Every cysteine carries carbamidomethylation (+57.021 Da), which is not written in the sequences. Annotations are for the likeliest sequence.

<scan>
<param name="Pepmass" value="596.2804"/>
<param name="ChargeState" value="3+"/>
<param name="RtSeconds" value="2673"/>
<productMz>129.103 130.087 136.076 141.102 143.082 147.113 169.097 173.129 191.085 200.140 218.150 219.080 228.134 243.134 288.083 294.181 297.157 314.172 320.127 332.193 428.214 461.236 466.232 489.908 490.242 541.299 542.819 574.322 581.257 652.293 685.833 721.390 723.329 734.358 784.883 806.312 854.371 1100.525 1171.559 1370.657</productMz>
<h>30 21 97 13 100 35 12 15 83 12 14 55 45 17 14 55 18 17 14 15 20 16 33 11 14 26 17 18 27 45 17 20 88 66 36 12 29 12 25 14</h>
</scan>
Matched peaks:
147.113  y1+
218.150  y2+
332.193  y3+
461.236  y4+
574.322  y5+
721.390  y6+
1100.525  y9+
1171.559  y10+
1370.657  y12+
685.833  y12++
734.358  y13++
489.908  y13+++
784.883  y14++
219.080  b2+
320.127  b3+
129.103  y1-H2O+
130.087  y1-NH3+
200.140  y2-H2O+
191.085  a2+
297.157  internal PAQ
428.214  internal QADL
490.242  y13+++ M+1
Candidate: SMTPAQADLEFLENAK, carrying a sodium ion in place of a proton (+21.982 Da) at an undetermined site
Confidence in the match: 90%
Source protein: Protein 4.1 (EPB41, P11171)
Protein positions: 376-391

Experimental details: Derived from Homo sapiens. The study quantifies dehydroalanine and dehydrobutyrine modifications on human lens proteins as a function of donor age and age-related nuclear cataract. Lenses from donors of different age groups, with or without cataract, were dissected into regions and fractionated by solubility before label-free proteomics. Proteolytic enzyme: trypsin. The fragmentation method was HCD, and the measurements were made on Q Exactive.